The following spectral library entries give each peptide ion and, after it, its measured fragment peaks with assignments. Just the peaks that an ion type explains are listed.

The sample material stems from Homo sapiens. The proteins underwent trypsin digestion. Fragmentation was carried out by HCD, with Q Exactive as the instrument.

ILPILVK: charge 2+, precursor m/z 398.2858
    (569.399 100) "y5"
    (199.180 75) "a2"
    (227.174 38) "b2"
    (285.204 30) "y5^2"
    (211.143 26) "internal LP"
    (183.148 23) "internal LP-28"
    (324.227 21) "b3"
    (147.112 12) "y1"
    (359.264 11) "y3"
    (246.180 7) "y2"
    (129.102 7) "y1-18"
    (423.295 6) "internal PILV"
    (130.086 6) "y1-17"
    (682.483 4) "y6"
    (472.348 4) "y4"
    (185.164 4) "internal LV-28"
    (213.159 1) "internal LV"
Estimated probability: 0.99

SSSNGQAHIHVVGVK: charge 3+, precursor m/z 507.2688
    (110.071 100) "immonium H"
    (129.102 67) "y1-18"
    (147.112 52) "y1"
    (147.076 52) "a2"
    (130.086 48) "y1-17"
    (157.060 25) "b2-18"
    (175.071 24) "b2"
    (209.138 23) "internal HV-28"
    (237.133 19) "internal HV"
    (303.201 19) "y3"
    (673.369 18) "y13^2"
    (402.272 17) "y4"
    (629.852 12) "y12^2"
    (572.830 12) "y11^2"
    (223.155 12) "internal HI-28"
    (638.397 11) "y6"
    (186.087 10) "internal GQ"
    (751.483 9) "y7"
    (251.150 9) "internal HI"
    (209.102 9) "internal AH"
    (246.182 8) "y2"
    (664.856 7) "y13-17^2"
    (888.542 7) "y8"
    (244.092 7) "b3-18"
    (202.082 7) "internal SN"
    (350.217 6) "internal IHV"
    (717.390 6) "y14^2 iso1"
    (501.597 6) "precursor-17^3"
    (716.883 6) "y14^2"
    (322.186 6) "internal AHI"
    (501.338 5) "y5"
Estimated probability: 0.99